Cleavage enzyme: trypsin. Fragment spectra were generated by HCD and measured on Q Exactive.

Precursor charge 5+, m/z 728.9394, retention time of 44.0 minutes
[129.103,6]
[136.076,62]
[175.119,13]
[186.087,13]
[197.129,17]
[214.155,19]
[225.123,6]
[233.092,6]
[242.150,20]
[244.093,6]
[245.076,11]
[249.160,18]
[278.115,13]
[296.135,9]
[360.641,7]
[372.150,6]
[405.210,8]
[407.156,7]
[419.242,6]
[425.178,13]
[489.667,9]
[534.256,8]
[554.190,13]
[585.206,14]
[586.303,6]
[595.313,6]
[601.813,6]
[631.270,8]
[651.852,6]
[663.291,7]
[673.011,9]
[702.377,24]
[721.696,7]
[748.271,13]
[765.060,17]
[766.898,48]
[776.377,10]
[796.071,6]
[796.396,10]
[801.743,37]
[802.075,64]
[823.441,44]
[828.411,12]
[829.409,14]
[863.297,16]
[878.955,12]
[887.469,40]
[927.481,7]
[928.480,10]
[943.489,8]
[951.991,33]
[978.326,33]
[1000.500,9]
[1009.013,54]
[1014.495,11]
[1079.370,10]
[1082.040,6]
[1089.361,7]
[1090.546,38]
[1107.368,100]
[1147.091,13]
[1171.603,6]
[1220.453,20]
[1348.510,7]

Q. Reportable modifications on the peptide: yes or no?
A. Yes, it has carbamidomethylation on C5.

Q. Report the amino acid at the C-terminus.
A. Arginine (R).

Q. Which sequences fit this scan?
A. SAHEC(cam)YDDEIQLYNEQIETLRKEIEETER (prob. 0.99)

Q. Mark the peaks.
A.
- imm Y, 136.076
- y1, 175.119
- int. IQ-CO, 214.155
- int. IQ, 242.150
- int. NE, 244.093
- int. DE, 245.076
- int. YN, 278.115
- b3, 296.135
- int. NEQ, 372.150
- y3, 405.210
- int. YNE, 407.156
- b4, 425.178
- b8²⁺, 489.667
- y4, 534.256
- b9²⁺, 554.190
- b5, 585.206
- y9-H2O²⁺, 586.303
- y9²⁺, 595.313
- y10²⁺, 651.852
- y5, 663.291
- y16³⁺, 673.011
- y11²⁺, 702.377
- b6, 748.271
- y18³⁺, 765.060
- y12²⁺, 766.898
- y6, 776.377
- y13²⁺, 823.441
- b7, 863.297
- y14-NH3²⁺, 878.955
- y14²⁺, 887.469
- y15²⁺, 951.991
- b8, 978.326
- y16-NH3²⁺, 1000.500
- y16²⁺, 1009.013
- a9, 1079.370
- y17-NH3²⁺, 1082.040
- b9-H2O, 1089.361
- y17²⁺, 1090.546
- b9, 1107.368
- y18²⁺, 1147.091
- y9-H2O, 1171.603
- b10, 1220.453
- b11, 1348.510

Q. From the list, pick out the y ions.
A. y1, y3, y4, y5, y6, y9, y10, y11, y12, y13, y14, y15, y16, y17 and y18.

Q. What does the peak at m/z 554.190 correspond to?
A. m/z 554.190 = b9²⁺; the first 9 residues (SAHECYDDE), charge 2+.

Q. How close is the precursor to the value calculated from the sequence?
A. Using the theoretical m/z of 728.9400, one obtains an error of -0.8 ppm.